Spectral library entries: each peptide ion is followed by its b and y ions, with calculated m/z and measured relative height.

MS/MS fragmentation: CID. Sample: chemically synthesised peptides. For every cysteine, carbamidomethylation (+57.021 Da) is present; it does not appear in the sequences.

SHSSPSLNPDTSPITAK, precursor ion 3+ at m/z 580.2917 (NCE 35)
225.10 20 b2
319.20 50 y3
348.67 80 b7(2+)
399.16 20 b4
405.69 350 b8(2+)
432.28 10 y4
454.22 50 b9(2+)
465.25 999 y9(2+)
496.22 10 b5
511.73 100 b10(2+)
522.27 190 y10(2+)
529.33 140 y5
562.25 250 b11(2+)
583.25 20 b6
605.77 30 b12(2+)
616.37 70 y6
670.86 10 y13(2+)
696.33 210 b7
710.84 40 b14(2+)
714.37 10 y14(2+)
717.41 120 y7
757.89 20 y15(2+)
761.36 30 b15(2+)
796.88 20 b16(2+)
810.37 669 b8
832.44 50 y8
929.49 420 y9
1043.54 20 y10

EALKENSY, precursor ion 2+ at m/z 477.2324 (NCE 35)
182.08 999 y1
201.09 250 b2
269.11 468 y2
314.17 94 b3
377.19 156 y6(2+)
383.16 125 y3
386.70 343 b7(2+)
412.71 62 y7(2+)
442.27 94 b4
512.20 312 y4
571.31 31 b5
640.29 593 y5
685.35 156 b6
753.38 500 y6
772.38 531 b7

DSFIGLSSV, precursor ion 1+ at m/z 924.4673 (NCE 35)
292.15 20 y3
350.13 30 b3
405.23 50 y4
462.26 200 y5
463.22 60 b4
520.24 170 b5
575.34 320 y6
633.32 999 b6
720.36 809 b7
722.41 130 y7
807.39 569 b8
809.44 10 y8

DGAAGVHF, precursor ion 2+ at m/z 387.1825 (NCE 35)
166.09 30 y1
173.06 240 b2
244.09 559 b3
265.64 30 y5(2+)
301.16 40 y6(2+)
303.15 150 y2
304.64 30 b7(2+)
315.13 380 b4
329.67 20 y7(2+)
372.15 60 b5
402.21 110 y3
459.24 849 y4
471.22 60 b6
530.27 999 y5
601.31 140 y6
608.28 40 b7

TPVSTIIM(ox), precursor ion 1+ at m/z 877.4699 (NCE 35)
279.14 111 y2
298.18 62 b3
385.21 123 b4
392.22 37 y3
486.26 160 b5
493.27 86 y4
580.30 197 y5
599.34 999 b6
679.37 49 y6
712.42 826 b7
776.42 25 y7

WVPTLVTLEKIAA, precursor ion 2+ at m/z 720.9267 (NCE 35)
274.18 10 y3
286.15 160 b2
383.21 10 b3
402.27 40 y4
484.26 30 b4
531.31 110 y5
578.35 759 y11(2+)
584.34 110 b10(2+)
597.34 110 b5
627.89 170 y12(2+)
640.88 320 b11(2+)
644.40 80 y6
676.40 999 b12(2+)
696.41 310 b6
745.45 120 y7
797.46 50 b7
844.51 120 y8
910.54 70 b8
957.60 30 y9
1039.58 80 b9
1058.65 10 y10
1155.70 719 y11
1167.68 160 b10
1254.77 40 y12
1280.76 280 b11

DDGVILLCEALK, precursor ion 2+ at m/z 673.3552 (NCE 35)
231.06 40 b2
260.20 80 y2
288.08 130 b3
331.23 30 y3
387.15 390 b4
460.28 90 y4
480.28 20 y8(2+)
500.24 260 b5
558.33 20 y10(2+)
613.32 260 b6
620.31 380 y5
726.40 230 b7
733.39 440 y6
846.48 689 y7
886.43 70 b8
959.56 999 y8
1015.48 40 b9
1058.63 10 y9
1086.51 180 b10
1115.65 30 y10
1199.60 210 b11

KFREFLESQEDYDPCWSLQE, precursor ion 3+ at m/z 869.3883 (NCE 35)
276.17 40 b2
389.20 30 y3
476.24 110 y4
519.27 30 b8(2+)
583.30 30 b9(2+)
647.82 50 b10(2+)
662.31 40 y5
705.34 110 b11(2+)
708.38 10 b5
786.87 220 b12(2+)
821.47 140 b6
822.35 30 y6
844.38 719 b13(2+)
919.40 210 y7
950.51 20 b7
972.93 240 b15(2+)
1034.42 80 y8
1037.54 10 b8
1065.96 659 b16(2+)
1109.48 350 b17(2+)
1166.02 999 b18(2+)
1197.49 20 y9
1230.05 519 b19(2+)
1239.53 70 y19(2+)
1312.52 20 y10
1656.65 20 y13